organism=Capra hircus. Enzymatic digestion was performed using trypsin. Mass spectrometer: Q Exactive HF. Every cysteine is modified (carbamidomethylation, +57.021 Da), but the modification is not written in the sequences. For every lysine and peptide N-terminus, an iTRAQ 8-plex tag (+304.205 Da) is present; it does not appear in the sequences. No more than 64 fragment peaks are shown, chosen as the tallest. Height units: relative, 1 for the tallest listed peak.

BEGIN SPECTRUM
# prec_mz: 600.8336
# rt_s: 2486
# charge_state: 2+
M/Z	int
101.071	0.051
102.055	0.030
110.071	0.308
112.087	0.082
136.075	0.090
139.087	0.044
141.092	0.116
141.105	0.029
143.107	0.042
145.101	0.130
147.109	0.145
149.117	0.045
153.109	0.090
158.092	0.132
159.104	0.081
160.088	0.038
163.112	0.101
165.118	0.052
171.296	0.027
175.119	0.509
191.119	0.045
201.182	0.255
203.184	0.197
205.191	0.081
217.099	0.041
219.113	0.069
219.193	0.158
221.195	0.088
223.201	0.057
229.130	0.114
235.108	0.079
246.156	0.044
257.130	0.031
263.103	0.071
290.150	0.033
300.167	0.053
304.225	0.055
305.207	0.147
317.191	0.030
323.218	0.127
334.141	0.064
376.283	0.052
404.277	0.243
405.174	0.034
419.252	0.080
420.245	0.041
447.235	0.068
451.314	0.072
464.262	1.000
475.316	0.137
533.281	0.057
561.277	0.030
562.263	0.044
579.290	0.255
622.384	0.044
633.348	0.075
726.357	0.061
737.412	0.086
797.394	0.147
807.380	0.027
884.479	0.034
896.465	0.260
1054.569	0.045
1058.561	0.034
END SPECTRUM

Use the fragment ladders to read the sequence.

For the precursor at m/z 600.8336 in charge state 2+, the neutral mass is 1199.653 Da.

From a start of water plus a proton (19.018), the y ions read from the C-terminal end:
y1 175.119: +156.101 = R
y2 246.156: +71.037 = A
y3 317.191: +71.035 = A
y4 464.262: +147.071 = F
y5 579.290: +115.028 = maybe D
y6 726.357: +147.067 = F
y7 797.394: +71.037 = A
From: last y ion; to: whole peptide (MH+); difference: 403.27 = V with the terminal +304.21

b ladder from the N-terminus, baseline proton = 1.007:
b1 404.277: +403.270 = V with the terminal +304.21
b2 475.316: +71.039 = A
b3 622.384: +147.068 = F
b4 737.412: +115.028 = maybe D
b5 884.479: +147.067 = F
The gap from the last b ion to the whole peptide (MH+, less water) is 298.17, which corresponds to an unread stretch

These singly charged ions give only part of the sequence: VAF{115.028}FAAR.

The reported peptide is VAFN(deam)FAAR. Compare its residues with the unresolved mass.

The gap of 115.028 is N(deam), calculated 115.027.
Whole peptide: calculated 1199.661 Da, measured 1199.653.

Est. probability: 0.99
Annotation: 464.262 [y4], 175.119 [y1], 579.290 [y5], 404.277 [b1], 797.394 [y7], 475.316 [b2], 158.092 [y1-NH3], 229.130 [y2-NH3], 737.412 [b4], 112.087 [imm. R-NH3], 235.108 [int. FN(deam)-CO], 263.103 [int. FN(deam)], 219.113 [int. AF], 447.235 [y4-NH3], 334.141 [int. AFN(deam)], 726.357 [y6], 300.167 [y3-NH3], 376.283 [a1], 191.119 [int. AF-CO], 622.384 [b3], 562.263 [y5-NH3], 246.156 [y2], 405.174 [int. N(deam)FAA], 884.479 [b5], 290.150 [y5²⁺], 317.191 [y3]